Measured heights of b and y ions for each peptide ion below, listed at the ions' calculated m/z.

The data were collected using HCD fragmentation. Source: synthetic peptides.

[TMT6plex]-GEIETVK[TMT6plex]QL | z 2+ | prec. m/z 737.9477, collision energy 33
416.234 500 b2+
608.371 999 b7++
617.418 500 y3+
658.361 500 b4+
672.400 999 b8++
759.409 250 b5+
858.477 250 b6+

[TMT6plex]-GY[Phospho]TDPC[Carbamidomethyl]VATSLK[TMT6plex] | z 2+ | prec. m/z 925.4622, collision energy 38
287.192 110 b1+
376.276 370 y1+
489.360 130 y2+
530.221 110 b2+
576.392 190 y3+
631.269 60 b3+
677.440 160 y4+
746.296 999 b4+
748.477 190 y5+
843.349 20 b5+
847.545 60 y6+
1003.379 60 b6+
1007.576 30 y7+
1102.448 50 b7+
1104.628 430 y8+
1173.485 40 b8+
1219.655 20 y9+
1320.703 10 y10+

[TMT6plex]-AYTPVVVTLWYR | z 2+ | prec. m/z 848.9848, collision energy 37
175.119 612 y1+
301.207 838 b1+
338.182 97 y2+
464.271 774 b2+
524.262 129 y3+
565.318 677 b3+
637.346 97 y4+
738.393 97 y5+
761.440 483 b5+
837.462 129 y6+
860.508 483 b6+
936.530 161 y7+
959.576 193 b7+
1035.599 64 y8+
1060.624 193 b8+
1132.651 999 y9+
1173.708 97 b9+
1233.699 290 y10+
1396.762 483 y11+

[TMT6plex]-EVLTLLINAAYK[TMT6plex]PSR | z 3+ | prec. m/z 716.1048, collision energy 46
175.119 210 y1+
262.151 20 y2+
358.734 20 y4++
359.213 879 b1+
440.266 20 y5++
458.281 619 b2+
475.785 20 y6++
511.303 30 y7++
568.325 40 y8++
571.365 649 b3+
624.867 20 y9++
672.413 999 b4+
681.409 20 y10++
716.462 80 y4+
737.951 10 y11++
785.497 549 b5+
879.525 90 y5+
898.581 240 b6+
950.562 110 y6+
1011.665 30 b7+
1021.599 120 y7+
1125.708 20 b8+
1135.642 230 y8+
1248.726 120 y9+
1361.810 70 y10+
1474.894 30 y11+
1575.942 30 y12+

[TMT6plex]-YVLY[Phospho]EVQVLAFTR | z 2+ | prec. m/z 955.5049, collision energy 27
175.119 280 y1+
276.167 160 y2+
393.234 999 b1+
423.235 200 y3+
492.302 849 b2+
494.272 340 y4+
605.386 330 b3+
607.356 300 y5+
706.425 260 y6+
834.483 190 y7+
848.416 160 b4+
933.552 200 y8+
977.458 260 b5+
1062.594 190 y9+
1076.527 180 b6+
1204.585 270 b7+
1305.624 220 y10+
1416.738 190 b9+
1418.708 599 y11+
1487.775 100 b10+
1517.776 450 y12+

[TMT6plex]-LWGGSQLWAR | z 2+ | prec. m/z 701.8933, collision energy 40
175.119 839 y1+
246.156 140 y2+
343.254 999 b1+
432.235 130 y3+
529.334 230 b2+
545.319 110 y4+
586.355 130 b3+
643.377 230 b4+
673.378 50 y5+
730.409 220 b5+
760.410 40 y6+
817.432 110 y7+
858.467 669 b6+
874.453 410 y8+
971.551 340 b7+
1060.532 589 y9+
1157.630 40 b8+
1228.668 50 b9+